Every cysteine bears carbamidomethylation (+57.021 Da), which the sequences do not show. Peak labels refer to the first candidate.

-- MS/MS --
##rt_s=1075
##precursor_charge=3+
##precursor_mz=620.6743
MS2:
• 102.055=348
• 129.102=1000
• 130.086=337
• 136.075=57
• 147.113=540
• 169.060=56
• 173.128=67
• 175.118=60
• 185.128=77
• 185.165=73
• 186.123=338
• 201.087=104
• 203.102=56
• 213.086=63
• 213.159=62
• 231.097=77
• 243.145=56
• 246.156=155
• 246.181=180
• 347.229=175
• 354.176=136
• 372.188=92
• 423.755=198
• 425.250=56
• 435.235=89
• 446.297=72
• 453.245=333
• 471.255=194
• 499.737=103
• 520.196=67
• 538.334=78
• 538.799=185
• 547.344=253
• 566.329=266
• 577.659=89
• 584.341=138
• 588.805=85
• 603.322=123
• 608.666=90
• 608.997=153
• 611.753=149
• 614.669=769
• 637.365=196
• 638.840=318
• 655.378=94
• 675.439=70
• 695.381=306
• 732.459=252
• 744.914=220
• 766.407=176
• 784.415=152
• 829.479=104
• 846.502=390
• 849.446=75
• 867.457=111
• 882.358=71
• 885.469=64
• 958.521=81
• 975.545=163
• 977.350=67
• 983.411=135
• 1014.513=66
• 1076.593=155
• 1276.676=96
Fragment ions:
y1 +K: 147.113
y2 +V: 246.181
y3 +T: 347.229
y4 +V: 446.297
y5 +T: 547.344
y6 +K: 675.439
y7 +G: 732.459
y8 +N: 846.502
y8^2: 423.755
y9 +E: 975.545
y10 +T: 1076.593
y10^2: 538.799
y11^2 +E: 603.322
y12 +A: 1276.676
y12^2: 638.840
y13^2 +I: 695.381
y14^2 +V: 744.914
y17^3 +GGK: 577.659
b4: 372.188
b5 +V: 471.255
b6 +I: 584.341
b7 +A: 655.378
b8 +E: 784.415
b9 +T: 885.469
b10 +E: 1014.513
y1-H2O: 129.102
y1-NH3: 130.086
y8-NH3: 829.479
y9-NH3: 958.521
b2-H2O: 169.060
b4-H2O: 354.176
b5-H2O: 453.245
b6-H2O: 566.329
b7-H2O: 637.365
b8-H2O: 766.407
b9-H2O: 867.457
a1: 102.055
precursor-H2O^3: 614.669
internal-IA: 185.128
internal-VI-CO: 185.165
internal-GK: 186.123
internal-AE: 201.087
internal-ET-CO: 203.102
internal-ET-H2O: 213.086
internal-VI: 213.159
internal-ET: 231.097
internal-GGK: 243.145
Rank 1: EGGKVIAETENGKTVTVK
Confidence: 99%
Other candidates: none
Mass error: +0.6 ppm
Matched intensity: 86%
Cleavages seen: 15 of 17
Species: Homo sapiens
Precursor neutral mass: 1859.001 Da
Order not fixed by the main ion series: G2-K4

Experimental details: In terms of species, the sample is from Homo sapiens. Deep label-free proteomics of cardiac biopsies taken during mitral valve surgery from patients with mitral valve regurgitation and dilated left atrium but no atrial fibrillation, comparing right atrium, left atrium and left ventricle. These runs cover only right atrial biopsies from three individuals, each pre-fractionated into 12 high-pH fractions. For digestion, trypsin was used. Fragmentation by HCD; spectra measured on Q Exactive.